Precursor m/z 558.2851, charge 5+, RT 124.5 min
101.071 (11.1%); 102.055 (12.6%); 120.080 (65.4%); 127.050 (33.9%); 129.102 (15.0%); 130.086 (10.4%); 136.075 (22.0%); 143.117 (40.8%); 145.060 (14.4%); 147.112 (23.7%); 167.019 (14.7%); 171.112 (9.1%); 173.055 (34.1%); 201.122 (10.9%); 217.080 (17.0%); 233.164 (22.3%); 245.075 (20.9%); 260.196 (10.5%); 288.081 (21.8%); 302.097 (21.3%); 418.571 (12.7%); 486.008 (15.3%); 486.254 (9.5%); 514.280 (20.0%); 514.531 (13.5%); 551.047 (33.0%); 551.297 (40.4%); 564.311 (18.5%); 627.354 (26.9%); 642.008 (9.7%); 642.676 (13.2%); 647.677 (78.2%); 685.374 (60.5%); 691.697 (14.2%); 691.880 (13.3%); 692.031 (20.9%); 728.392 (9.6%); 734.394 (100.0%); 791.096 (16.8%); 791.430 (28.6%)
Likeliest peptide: GDDEGIFISRVSEEGPAARAGVRVGDK, probability 0.90
Mods: none
Formula: C117H191N37O42
Calculated mass: 2786.3947 Da
Matched intensity: 66%
Assignments: 147.112 is y1, 627.354 is y13++, 418.571 is y13+++, 691.880 is y14++, 647.677 is y19+++, 685.374 is y20+++, 734.394 is y21+++, 791.096 is y23+++, 173.055 is b2, 288.081 is b3, 129.102 is y1-H2O, 130.086 is y1-NH3, 145.060 is a2, 143.117 is internal-GI-CO, 171.112 is internal-GI, 201.122 is internal-IS, 217.080 is internal-SE, 245.075 is internal-DE, 302.097 is internal-DEG, 102.055 is imm. E, 120.080 is imm. F, 791.430 is y23+++ iso1

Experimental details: The sample was sourced from Homo sapiens. Sample details: material: colorectal tissue, microdissected cells (FFPE); clinical group: adenoma. Protease used: trypsin. Acquired with HCD fragmentation.